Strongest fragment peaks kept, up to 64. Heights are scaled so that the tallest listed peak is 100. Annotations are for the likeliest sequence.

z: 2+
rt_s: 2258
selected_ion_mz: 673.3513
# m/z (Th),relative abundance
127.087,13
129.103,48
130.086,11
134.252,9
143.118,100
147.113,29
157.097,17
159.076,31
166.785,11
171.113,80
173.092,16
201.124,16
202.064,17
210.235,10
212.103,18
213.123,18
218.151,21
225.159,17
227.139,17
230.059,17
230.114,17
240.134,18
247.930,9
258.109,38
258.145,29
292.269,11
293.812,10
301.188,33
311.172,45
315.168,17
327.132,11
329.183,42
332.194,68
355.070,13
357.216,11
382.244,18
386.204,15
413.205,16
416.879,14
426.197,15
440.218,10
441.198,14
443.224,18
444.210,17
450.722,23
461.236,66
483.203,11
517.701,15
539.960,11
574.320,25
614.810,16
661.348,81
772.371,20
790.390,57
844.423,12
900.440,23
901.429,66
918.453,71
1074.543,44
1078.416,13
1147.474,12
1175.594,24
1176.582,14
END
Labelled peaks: y1-H2O (129.103), y1-NH3 (130.086), a2 (143.118), y1 (147.113), internal GV (157.097), internal TG (159.076), b2 (171.113), internal AT (173.092), y2-NH3 (201.124), internal ATG-H2O (212.103), y2 (218.151), internal ATG (230.114), internal TGV-H2O (240.134), internal QQ[+0.9840] (258.109), internal TGV (258.145), a4 (301.188), b4-H2O (311.172), y3-NH3 (315.168), b4 (329.183), y3 (332.194), internal TGVQ (386.204), y4-H2O (443.224), y4-NH3 (444.210), y8-H2O^2 (450.722), y4 (461.236), y5 (574.320), y12-H2O^2 (614.810), y6 (661.348), y7 (790.390), y8-H2O (900.440), y8-NH3 (901.429), y8 (918.453), y10 (1074.543), y11 (1175.594)
Proposed peptides:
  VATGVQQ[+0.9840]SIENAK (98%)
PTMs: deamidation on Q7
Formula: C56H96N16O22
Error: -0.3 ppm
Share of listed intensity explained: 76%
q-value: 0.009
Observed mass: 1344.688 Da

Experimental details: The study examines the function and protein binding partners of the bacterial sulfonolipid IOR-1A, an inhibitor of rosette formation in the choanoflagellate Salpingoeca rosetta. Synthetic photoaffinity IOR probes were applied to live cells or lysates of S. rosetta and of the bacteria Algoriphagus machipongonensis and Echinicola pacifica. After UV crosslinking, probe-bound proteins were enriched and identified by chemical proteomics. Enzymatic digestion was performed using trypsin.